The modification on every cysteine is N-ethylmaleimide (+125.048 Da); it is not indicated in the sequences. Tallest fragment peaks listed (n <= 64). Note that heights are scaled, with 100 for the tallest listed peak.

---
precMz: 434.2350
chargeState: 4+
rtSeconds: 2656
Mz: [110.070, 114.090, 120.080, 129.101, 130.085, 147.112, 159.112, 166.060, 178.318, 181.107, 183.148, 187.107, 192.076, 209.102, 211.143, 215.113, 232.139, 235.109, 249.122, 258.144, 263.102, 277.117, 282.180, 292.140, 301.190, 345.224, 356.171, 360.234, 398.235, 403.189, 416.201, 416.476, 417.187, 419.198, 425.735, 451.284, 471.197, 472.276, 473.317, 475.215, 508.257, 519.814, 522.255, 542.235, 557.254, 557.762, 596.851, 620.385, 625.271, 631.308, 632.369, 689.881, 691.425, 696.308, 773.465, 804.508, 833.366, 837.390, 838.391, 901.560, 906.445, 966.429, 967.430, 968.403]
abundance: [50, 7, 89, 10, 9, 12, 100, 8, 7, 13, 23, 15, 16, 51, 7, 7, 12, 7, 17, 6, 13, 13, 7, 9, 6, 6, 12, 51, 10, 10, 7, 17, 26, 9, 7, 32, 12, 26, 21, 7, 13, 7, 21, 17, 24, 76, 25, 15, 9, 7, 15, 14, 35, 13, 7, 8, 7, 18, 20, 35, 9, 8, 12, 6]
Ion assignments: 147.11 y1 +K, 360.23 y3 +GR, 473.32 y4 +I, 620.39 y5 +F, 691.43 y6 +A, 804.51 y7 +I, 901.56 y8 +P, 451.28 y8^2, 301.19 y8^3, 519.81 y9^2 +H, 596.85 y11^2 +PG, 398.24 y11^3, 632.37 y12^2 +A, 689.88 y13^2 +D, 416.48 y15^4 +HF, 209.10 b2 +AH, 356.17 b3 +F, 471.20 b4 +D, 542.24 b5 +A, 696.31 b7 +PG, 833.37 b8 +H, 417.19 b8^2, 522.26 b10^2 +PI, 631.31 b12^2 +AF, 129.10 y1-H2O, 130.09 y1-NH3, 181.11 a2, 183.15 internal PI-CO, 211.14 internal PI, 235.11 internal FD-CO, 263.10 internal FD, 282.18 internal PIA, 292.14 internal PGH, 110.07 immonium H, 120.08 immonium F
Top hit: AHFDAPGHPIAFIGRK
Confidence: 99%
Monoisotopic mass: 1732.9162 Da
Cleavages seen: 13 of 15
Measured neutral mass: 1732.911 Da
Order not shown by the fragments: P6-G7, G14-R15

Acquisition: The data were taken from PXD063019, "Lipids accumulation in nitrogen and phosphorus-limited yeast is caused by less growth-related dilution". Species listed for the study: Yarrowia lipolytica and Rhodotorula toruloides. Experimental condition: strain: IFO0880; material: cells; method: label-free data-dependent acquisition, Orbitrap Fusion Lumos. The protease here was trypsin. The method of fragmentation was HCD.